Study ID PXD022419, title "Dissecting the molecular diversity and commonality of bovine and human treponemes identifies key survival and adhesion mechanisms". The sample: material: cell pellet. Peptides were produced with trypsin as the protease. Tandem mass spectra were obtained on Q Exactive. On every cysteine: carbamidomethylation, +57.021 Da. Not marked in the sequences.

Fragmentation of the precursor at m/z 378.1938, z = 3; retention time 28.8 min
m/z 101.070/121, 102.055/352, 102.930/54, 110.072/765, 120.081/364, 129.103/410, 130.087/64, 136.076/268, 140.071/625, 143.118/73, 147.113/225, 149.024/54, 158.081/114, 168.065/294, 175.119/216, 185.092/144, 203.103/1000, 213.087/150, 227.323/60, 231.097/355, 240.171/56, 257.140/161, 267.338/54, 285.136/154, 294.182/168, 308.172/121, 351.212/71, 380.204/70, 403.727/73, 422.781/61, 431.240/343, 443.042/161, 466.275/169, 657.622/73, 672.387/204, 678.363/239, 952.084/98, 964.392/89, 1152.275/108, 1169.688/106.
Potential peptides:
#1 TETEAGIHFK: secure
Theoretical neutral mass: 1131.5560 Da
Explained intensity: 58%
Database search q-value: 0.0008
Protein match: Protein HflC (HMPREF9195_02292, A0AA87NSV3)
Neutral mass: 1131.560 Da
Order not fixed by the main ion series: T1-E2, T3-E4, A5-I7
Peaks accounted for: 102.055 is imm E; 110.072 is imm H; 120.081 is imm F; 129.103 is y1-H2O; 130.087 is y1-NH3; 147.113 is y1; 203.103 is a2; 213.087 is b2-H2O; 231.097 is b2; 257.140 is internal HF-CO; 285.136 is internal HF; 294.182 is y2; 308.172 is internal GIH; 431.240 is y3; 672.387 is y6